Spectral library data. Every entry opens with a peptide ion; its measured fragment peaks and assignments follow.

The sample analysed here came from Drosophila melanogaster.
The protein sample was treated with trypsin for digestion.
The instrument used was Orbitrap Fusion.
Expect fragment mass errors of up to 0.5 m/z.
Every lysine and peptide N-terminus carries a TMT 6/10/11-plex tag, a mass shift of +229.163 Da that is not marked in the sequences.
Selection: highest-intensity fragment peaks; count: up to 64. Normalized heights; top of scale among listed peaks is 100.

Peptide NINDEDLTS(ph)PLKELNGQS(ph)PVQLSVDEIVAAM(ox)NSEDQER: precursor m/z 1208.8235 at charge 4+
432.36 Th, 12 y_3
547.24 Th, 15 y_4
763.28 Th, 23 y_6
860.51 Th, 22
877.34 Th, 41 y_7
878.55 Th, 15
891.00 Th, 10 b_12-98^2+
930.55 Th, 15 b_6
939.61 Th, 9
940.64 Th, 25
1004.67 Th, 16 b_13^2+
1007.44 Th, 12 y_8-17
1024.46 Th, 53 y_8
1025.45 Th, 26 y_8 isotope
1026.30 Th, 12
1060.89 Th, 15
1061.62 Th, 11
1077.45 Th, 9 y_9-18
1078.60 Th, 18
1079.91 Th, 9
1095.50 Th, 96 y_9
1096.51 Th, 46 y_9 isotope
1097.43 Th, 16
1118.07 Th, 15 b_15^2+
1118.72 Th, 18
1131.71 Th, 9
1144.42 Th, 14 b_8
1145.41 Th, 9 b_8 isotope
1147.56 Th, 9
1148.66 Th, 10
1149.62 Th, 9
1150.65 Th, 9
1166.48 Th, 100 y_10
1167.51 Th, 40 y_10 isotope
1168.41 Th, 28
1169.51 Th, 9
1184.98 Th, 9
1213.78 Th, 11
1237.20 Th, 10
1245.34 Th, 16 b_18-98^2+
1246.23 Th, 15
1265.63 Th, 40 y_11
1266.65 Th, 28 y_11 isotope
1267.80 Th, 9
1343.62 Th, 16
1392.90 Th, 23
1393.69 Th, 13
1447.93 Th, 10
1456.22 Th, 18 b_21^2+
1457.28 Th, 14
1457.98 Th, 10
1504.89 Th, 12
1513.55 Th, 39
1514.38 Th, 12
1521.65 Th, 18 b_11
1548.15 Th, 16
1597.16 Th, 15
1597.87 Th, 10
1606.39 Th, 10
1622.81 Th, 13 y_14
1623.68 Th, 15 y_14 isotope
1785.31 Th, 10 b_28-98^2+
1834.19 Th, 11 b_28^2+
1834.96 Th, 12
Estimated confidence: 90%

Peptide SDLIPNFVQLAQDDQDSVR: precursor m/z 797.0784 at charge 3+
297.36 Th, 9
361.36 Th, 11 y_3
376.53 Th, 9
458.15 Th, 18
492.21 Th, 10
496.91 Th, 27
508.69 Th, 13
509.39 Th, 16
545.09 Th, 9
547.26 Th, 9
558.57 Th, 54 b_8^2+
569.56 Th, 14
583.07 Th, 13
586.30 Th, 31
599.80 Th, 8
657.46 Th, 8
658.37 Th, 100 b_4
662.28 Th, 13
673.68 Th, 16
678.87 Th, 17
679.79 Th, 12
689.37 Th, 16
707.31 Th, 14
718.84 Th, 24
741.02 Th, 10
744.34 Th, 9
766.29 Th, 9
770.51 Th, 24
788.57 Th, 15
814.01 Th, 15
828.10 Th, 10
834.52 Th, 52 y_7
841.32 Th, 8
866.54 Th, 28 y_15^2+
875.74 Th, 10
923.14 Th, 27 y_16^2+
945.33 Th, 24
946.62 Th, 13
962.58 Th, 72 y_8
971.10 Th, 9
985.49 Th, 10
1004.29 Th, 9
1015.90 Th, 13
1016.67 Th, 20 b_7
1033.63 Th, 49 y_9
1034.62 Th, 12 y_9 isotope
1037.64 Th, 14
1050.20 Th, 9
1059.78 Th, 9
1061.85 Th, 9
1104.87 Th, 13
1115.82 Th, 24 b_8
1117.14 Th, 18
1128.72 Th, 10 y_10-18
1146.87 Th, 19
1220.56 Th, 11
1238.80 Th, 8
1243.79 Th, 17 b_9
1265.82 Th, 12
1279.07 Th, 9
1334.77 Th, 9
1428.12 Th, 9
1449.04 Th, 11
1615.64 Th, 10
Estimated confidence: 99%